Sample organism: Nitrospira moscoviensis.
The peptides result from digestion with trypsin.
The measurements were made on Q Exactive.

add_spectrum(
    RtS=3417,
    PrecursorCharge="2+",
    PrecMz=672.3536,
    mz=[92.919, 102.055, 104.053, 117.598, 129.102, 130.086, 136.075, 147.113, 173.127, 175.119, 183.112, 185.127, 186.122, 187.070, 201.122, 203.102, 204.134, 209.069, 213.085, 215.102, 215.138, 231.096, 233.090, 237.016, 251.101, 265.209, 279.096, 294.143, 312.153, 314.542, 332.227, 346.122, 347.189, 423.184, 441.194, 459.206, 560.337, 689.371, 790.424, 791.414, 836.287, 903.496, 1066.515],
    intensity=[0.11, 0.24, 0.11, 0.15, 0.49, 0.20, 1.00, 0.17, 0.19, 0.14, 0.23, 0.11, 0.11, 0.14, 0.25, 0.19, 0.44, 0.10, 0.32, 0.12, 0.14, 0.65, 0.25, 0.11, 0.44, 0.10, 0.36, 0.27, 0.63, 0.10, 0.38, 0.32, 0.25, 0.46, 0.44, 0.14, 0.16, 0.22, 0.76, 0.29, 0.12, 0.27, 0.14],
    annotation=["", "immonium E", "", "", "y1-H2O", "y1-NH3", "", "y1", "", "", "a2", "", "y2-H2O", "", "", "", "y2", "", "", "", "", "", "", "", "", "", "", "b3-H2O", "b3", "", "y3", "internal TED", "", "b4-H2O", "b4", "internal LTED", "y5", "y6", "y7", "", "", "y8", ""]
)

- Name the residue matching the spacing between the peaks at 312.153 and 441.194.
  Spacing 129.041 -> glutamate (E), residue mass 129.043.

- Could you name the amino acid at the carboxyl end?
  Residue: lysine (K).

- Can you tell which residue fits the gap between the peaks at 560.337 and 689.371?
  With a residue mass of 129.043, glutamate (E) matches the gap of 129.034.

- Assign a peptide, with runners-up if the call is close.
  * (-17.03)-QVTELTEDIKGK - 99%

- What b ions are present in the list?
  b3 and b4.